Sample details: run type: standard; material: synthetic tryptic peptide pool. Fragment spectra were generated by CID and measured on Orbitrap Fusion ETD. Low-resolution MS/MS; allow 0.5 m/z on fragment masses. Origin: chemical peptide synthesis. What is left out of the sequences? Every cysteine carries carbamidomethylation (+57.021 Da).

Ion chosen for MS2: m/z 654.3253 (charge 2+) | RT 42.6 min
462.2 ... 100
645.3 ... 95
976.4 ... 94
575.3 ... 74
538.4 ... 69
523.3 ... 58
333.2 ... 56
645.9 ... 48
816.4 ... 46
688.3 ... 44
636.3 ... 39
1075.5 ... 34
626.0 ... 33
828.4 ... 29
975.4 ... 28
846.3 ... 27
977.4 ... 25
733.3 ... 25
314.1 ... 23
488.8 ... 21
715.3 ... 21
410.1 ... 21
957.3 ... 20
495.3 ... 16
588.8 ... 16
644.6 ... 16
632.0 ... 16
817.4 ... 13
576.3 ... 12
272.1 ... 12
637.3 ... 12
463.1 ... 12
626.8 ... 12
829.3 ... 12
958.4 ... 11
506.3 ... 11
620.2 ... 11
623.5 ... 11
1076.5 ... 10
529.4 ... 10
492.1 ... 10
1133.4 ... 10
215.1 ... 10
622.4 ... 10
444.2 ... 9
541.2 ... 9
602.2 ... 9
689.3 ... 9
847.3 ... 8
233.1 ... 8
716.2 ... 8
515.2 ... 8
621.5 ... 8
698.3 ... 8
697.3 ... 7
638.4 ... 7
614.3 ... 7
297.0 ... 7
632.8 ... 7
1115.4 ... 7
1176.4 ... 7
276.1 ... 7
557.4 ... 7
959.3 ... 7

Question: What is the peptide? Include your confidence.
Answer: MTVCQLIEGTR
Est. probability: 99%

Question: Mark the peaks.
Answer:
462.2 y4
645.3 p-H2O++
976.4 y8
575.3 y5
538.4 y9++
333.2 y3
816.4 y7
688.3 y6
1075.5 y9
828.4 b7-H2O
975.4 b8
846.3 b7
977.4 y8 iso1
733.3 b6
314.1 b3-H2O
488.8 y8++
715.3 b6-H2O
957.3 b8-H2O
588.8 y10++
817.4 y7 iso1
576.3 y5 iso1
463.1 y4 iso1
620.2 b5
1076.5 y9 iso1
492.1 b4
1133.4 b10
215.1 b2-H2O
444.2 y4-H2O
602.2 b5-H2O
689.3 y6 iso1
847.3 b7 iso1
233.1 b2
1115.4 b10-H2O
1176.4 y10
276.1 y2
557.4 y5-H2O

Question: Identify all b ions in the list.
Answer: b2, b4, b5, b6, b7, b8 and b10.

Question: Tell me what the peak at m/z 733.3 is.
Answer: The signal at m/z 733.3 is annotated b6: the first 6 residues (MTVCQL), charge 1+.

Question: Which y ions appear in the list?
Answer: y2, y3, y4, y5, y6, y7, y8, y9 and y10.

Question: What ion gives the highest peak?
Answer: You are looking at y4 at m/z 462.2, which corresponds to the last 4 residues (EGTR), charge 1+.